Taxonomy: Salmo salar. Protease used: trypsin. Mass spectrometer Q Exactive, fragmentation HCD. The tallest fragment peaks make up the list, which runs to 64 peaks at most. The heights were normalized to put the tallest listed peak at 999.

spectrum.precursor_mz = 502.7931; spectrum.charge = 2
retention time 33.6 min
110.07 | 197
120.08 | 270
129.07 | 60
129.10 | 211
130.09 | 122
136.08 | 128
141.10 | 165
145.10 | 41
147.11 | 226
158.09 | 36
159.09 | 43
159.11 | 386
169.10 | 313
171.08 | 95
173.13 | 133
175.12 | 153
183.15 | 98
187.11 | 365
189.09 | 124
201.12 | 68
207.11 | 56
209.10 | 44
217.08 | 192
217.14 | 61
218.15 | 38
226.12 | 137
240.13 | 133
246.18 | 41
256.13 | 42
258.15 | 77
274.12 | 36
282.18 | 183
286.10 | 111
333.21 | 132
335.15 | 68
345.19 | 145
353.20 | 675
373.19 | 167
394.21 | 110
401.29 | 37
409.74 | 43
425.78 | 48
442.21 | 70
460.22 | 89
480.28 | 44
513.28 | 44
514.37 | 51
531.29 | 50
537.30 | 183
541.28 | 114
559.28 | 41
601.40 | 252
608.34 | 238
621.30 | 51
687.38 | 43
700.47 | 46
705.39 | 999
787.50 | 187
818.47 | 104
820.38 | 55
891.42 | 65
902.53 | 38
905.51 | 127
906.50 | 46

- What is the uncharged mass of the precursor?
  Taking the proton mass 1.00728 off the m/z and then multiplying by 2 gives 1003.572 Da.

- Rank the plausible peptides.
  - VSLPAGFSVK - 0.99

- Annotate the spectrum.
  147.11  y1+ +K
246.18  y2+ +V
333.21  y3+ +S
480.28  y4+ +F
537.30  y5+ +G
608.34  y6+ +A
705.39  y7+ +P
353.20  y7++
818.47  y8+ +L
409.74  y8++
905.51  y9+ +S
187.11  b2+ +VS
129.10  y1-H2O+
130.09  y1-NH3+
687.38  y7-H2O+
169.10  b2-H2O+
282.18  b3-H2O+
159.11  a2+
129.07  AG internal
173.13  SL-CO internal
201.12  SL internal
226.12  PAG internal
373.19  PAGF internal
460.22  PAGFS internal
120.08  Imm-F

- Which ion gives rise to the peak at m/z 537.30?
  At m/z 537.30: y5+, corresponding to the last 5 residues (GFSVK), charge 1+.

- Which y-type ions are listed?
  y1, y2, y3, y4, y5, y6, y7, y8 and y9.

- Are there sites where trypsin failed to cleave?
  Zero missed sites.